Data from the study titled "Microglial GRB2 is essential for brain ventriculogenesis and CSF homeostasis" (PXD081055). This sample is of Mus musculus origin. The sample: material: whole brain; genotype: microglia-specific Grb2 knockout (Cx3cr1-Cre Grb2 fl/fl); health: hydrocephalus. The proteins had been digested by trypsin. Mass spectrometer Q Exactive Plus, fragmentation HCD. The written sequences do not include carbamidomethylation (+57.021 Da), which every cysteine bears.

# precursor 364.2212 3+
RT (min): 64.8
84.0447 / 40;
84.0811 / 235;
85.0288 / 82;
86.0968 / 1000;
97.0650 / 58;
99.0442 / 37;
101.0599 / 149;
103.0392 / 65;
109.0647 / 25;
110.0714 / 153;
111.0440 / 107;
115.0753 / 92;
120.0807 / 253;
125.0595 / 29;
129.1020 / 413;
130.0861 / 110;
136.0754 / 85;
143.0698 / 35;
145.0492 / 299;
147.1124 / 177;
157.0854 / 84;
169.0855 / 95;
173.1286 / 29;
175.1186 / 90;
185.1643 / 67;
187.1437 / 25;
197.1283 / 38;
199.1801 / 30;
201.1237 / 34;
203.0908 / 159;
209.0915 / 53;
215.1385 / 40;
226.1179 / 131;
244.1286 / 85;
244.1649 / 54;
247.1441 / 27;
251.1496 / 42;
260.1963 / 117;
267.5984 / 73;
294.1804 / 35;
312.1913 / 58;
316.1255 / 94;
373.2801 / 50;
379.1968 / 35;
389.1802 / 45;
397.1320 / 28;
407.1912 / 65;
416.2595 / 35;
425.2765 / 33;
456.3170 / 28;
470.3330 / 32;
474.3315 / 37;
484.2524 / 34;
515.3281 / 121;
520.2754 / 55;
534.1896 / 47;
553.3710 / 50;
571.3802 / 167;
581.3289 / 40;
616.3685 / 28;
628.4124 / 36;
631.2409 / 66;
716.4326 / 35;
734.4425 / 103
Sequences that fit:
  LDKYPTLLK (0.99)
Modifications: none; Theoretical neutral mass: 1089.6434 Da; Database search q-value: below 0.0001; Protein: Rho guanine nucleotide exchange factor 7 (Arhgef7, Q9ES28); Protein positions: 389-397; Protein's organism: Mus musculus
Identified fragments: 147.1124: y1 | 260.1963: y2 | 373.2801: y3 | 187.1437: y3 2+ | 474.3315: y4 | 571.3802: y5 | 734.4425: y6 | 520.2754: b4 | 129.1020: y1-H2O | 130.0861: y1-NH3 | 456.3170: y4-H2O | 553.3710: y5-H2O | 716.4326: y6-H2O | 201.1237: a2 | 294.1804: int(PTL-H2O) | 312.1913: int(PTL) | 407.1912: int(DKY) | 425.2765: int(PTLL) | 84.0811: imm(K-NH3) | 86.0968: imm(L/I) | 136.0754: imm(Y)